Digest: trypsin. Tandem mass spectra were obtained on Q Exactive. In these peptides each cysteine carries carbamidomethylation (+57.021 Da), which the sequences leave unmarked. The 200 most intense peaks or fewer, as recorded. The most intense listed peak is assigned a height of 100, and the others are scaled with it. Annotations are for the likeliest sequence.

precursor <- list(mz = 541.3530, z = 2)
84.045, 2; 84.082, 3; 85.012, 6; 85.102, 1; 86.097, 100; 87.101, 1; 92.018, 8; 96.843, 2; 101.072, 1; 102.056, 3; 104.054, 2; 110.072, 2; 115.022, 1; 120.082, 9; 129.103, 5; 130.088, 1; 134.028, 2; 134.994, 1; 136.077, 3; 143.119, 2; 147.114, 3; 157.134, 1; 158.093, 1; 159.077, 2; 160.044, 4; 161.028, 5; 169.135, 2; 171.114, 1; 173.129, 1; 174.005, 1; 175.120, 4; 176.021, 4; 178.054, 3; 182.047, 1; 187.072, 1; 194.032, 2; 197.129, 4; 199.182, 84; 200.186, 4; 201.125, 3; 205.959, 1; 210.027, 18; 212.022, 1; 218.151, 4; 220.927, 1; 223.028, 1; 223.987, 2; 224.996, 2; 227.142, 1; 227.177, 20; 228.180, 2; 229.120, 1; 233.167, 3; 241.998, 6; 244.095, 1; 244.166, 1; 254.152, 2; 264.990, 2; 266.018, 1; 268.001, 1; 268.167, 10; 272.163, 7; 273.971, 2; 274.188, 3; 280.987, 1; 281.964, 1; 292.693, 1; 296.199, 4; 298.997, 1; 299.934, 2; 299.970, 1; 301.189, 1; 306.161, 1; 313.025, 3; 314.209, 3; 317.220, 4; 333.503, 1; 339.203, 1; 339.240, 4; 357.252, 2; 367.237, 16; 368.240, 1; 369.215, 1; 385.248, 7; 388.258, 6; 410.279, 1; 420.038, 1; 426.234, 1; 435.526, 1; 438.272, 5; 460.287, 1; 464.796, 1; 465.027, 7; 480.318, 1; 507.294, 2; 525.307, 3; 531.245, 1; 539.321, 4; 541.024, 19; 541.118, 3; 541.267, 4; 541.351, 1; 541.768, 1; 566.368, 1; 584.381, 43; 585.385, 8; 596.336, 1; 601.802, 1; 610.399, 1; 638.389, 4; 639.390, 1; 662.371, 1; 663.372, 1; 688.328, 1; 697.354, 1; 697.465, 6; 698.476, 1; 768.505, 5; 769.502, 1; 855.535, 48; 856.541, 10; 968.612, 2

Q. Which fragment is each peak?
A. 84.082 imm K-NH3; 86.097 imm L/I; 87.101 imm L/I isotope; 129.103 y1-H2O; 130.088 y1-NH3; 143.119 internal-VA-CO; 147.114 y1; 159.077 internal-SA; 169.135 internal-PV-CO; 171.114 internal-VA; 197.129 internal-PV; 199.182 a2; 200.186 a2 isotope; 201.125 y2-NH3; 218.151 y2; 227.177 b2; 228.180 b2 isotope; 244.166 y5++; 254.152 internal-ISA-H2O; 268.167 internal-PVA; 272.163 internal-ISA; 292.693 y6++; 296.199 b3-H2O; 314.209 b3; 317.220 y3; 357.252 a4; 367.237 b4-H2O; 368.240 b4-H2O isotope; 369.215 internal-SAIP; 385.248 b4; 388.258 y4; 438.272 internal-PVAVA; 480.318 b5-H2O; 584.381 y6; 585.385 y6 isotope; 697.465 y7; 768.505 y8; 769.502 y8 isotope; 855.535 y9; 856.541 y9 isotope; 968.612 y10

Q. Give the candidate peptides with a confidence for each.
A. LISAIPVAVAK [0.99]

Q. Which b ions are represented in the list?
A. b2, b3 and b4.

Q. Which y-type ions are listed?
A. y1, y2, y3, y4, y5, y6, y7, y8, y9 and y10.

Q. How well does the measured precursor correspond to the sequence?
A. The mass error is +0.7 ppm, as the calculated m/z is 541.3526.

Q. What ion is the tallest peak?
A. m/z 86.097 is due to imm L/I, that is, the immonium ion of leucine or isoleucine.